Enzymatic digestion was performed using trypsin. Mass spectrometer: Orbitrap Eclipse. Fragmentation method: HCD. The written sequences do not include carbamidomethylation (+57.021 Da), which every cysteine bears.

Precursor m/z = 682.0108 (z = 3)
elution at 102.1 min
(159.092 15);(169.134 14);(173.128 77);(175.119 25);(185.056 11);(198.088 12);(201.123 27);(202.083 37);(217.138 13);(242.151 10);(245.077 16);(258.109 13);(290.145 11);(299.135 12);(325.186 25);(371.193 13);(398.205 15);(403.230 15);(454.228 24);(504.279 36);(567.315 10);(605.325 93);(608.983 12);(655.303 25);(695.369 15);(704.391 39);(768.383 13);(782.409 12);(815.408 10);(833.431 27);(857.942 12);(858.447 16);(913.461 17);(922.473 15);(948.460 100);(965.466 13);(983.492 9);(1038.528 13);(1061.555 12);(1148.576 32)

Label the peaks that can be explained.
- 175.12: y1 +R
- 290.15: y2 +D
- 403.23: y3 +L
- 504.28: y4 +T
- 605.33: y5 +T
- 704.39: y6 +V
- 833.43: y7 +E
- 948.46: y8 +D
- 1061.56: y9 +I
- 1148.58: y10 +S
- 695.37: y12^2+ +IQ
- 202.08: b2 +SN
- 299.14: b3 +P
- 398.21: b4 +V
- 655.30: b6 +QE
- 768.38: b7 +I
- 983.49: b9 +QS
- 815.41: y14-NH3^2+
- 913.46: y16-NH3^2+
- 185.06: b2-NH3
- 965.47: b9-H2O
- 173.13: int. SI-CO
- 201.12: int. SI
- 242.15: int. IQ
- 245.08: int. DE
- 258.11: int. QE
- 325.19: int. PVQ
- 371.19: int. QEI
- 454.23: int. PVQE
- 567.32: int. PVQEI

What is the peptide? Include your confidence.
SNPVQEIQSIDEVTTLDR
Probability correct: 0.99
Competing matches: nothing close

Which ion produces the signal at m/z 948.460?
The ion y8 gives the peak at m/z 948.460; it corresponds to the last 8 residues (DEVTTLDR), charge 1+.